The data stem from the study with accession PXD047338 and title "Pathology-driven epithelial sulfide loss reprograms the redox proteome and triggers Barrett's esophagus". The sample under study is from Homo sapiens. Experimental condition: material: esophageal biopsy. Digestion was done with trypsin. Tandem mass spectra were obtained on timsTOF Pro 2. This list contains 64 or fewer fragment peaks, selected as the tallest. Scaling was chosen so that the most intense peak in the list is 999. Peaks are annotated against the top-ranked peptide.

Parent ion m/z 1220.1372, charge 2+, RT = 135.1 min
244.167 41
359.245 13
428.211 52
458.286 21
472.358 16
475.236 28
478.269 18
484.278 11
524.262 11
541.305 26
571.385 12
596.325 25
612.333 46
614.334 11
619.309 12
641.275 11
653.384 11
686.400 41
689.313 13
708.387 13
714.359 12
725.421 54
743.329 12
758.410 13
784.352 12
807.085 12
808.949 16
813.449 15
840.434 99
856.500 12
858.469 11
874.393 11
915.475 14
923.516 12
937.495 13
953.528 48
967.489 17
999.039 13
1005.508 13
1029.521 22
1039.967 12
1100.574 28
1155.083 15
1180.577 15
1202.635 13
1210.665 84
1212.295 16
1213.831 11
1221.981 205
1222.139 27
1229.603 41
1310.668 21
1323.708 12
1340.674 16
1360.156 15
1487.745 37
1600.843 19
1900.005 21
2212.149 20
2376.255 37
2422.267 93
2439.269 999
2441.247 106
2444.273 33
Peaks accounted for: 244.167 (y2), 571.385 (y5), 686.400 (y6), 856.500 (y8), 1210.665 (y11), 2212.149 (y20), 428.211 (b4), 541.305 (b5), 612.333 (b6), 725.421 (b7), 840.434 (b8), 953.528 (b9), 1100.574 (b10), 1229.603 (b11), 524.262 (b5-17), 708.387 (b7-17), 2439.269 (prec)
Interpretation: NLEALALDLM(+15.99)EPEQAVDLTLPK - almost certain
Modified residues: oxidation on M10
Precursor error: -0.7 ppm
Cleavages seen: 13 of 21
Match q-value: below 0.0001
Observed mass: 2438.260 Da
Order not fixed by the main ion series: N1-L2, E3-A4, P12-Q14, A15-V16, L18-L20, P21-K22